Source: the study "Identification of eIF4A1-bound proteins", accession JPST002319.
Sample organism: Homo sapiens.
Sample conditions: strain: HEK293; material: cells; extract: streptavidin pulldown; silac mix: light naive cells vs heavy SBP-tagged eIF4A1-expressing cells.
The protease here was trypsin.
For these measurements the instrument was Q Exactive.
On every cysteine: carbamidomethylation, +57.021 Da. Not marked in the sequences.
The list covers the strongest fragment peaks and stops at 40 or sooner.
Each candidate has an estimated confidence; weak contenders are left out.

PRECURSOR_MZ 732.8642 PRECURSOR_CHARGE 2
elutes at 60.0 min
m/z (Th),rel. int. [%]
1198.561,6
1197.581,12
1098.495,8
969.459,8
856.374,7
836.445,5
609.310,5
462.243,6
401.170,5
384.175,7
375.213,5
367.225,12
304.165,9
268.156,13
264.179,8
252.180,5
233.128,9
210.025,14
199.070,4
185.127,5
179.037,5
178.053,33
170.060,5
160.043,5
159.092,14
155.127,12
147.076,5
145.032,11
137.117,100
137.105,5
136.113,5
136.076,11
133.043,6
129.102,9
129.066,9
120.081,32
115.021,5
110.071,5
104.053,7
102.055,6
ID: MK[+8.0142]VELCSFSGYK[+8.0142] (near certain)
Modifications: a heavy SILAC label on K2 and a heavy SILAC label on K12 | Precursor mass error: +1.0 ppm | Source protein: Large ribosomal subunit protein eL24 (RPL24, P83731)
Marked peaks:
  155.127 y1
  375.213 y3
  462.243 y4
  609.310 y5
  856.374 y7
  969.459 y8
  1098.495 y9
  1197.581 y10
  268.156 b2
  367.225 b3
  137.117 y1-H2O
  102.055 immonium E
  104.053 immonium M
  120.081 immonium F
  133.043 immonium C(cam)
  136.076 immonium Y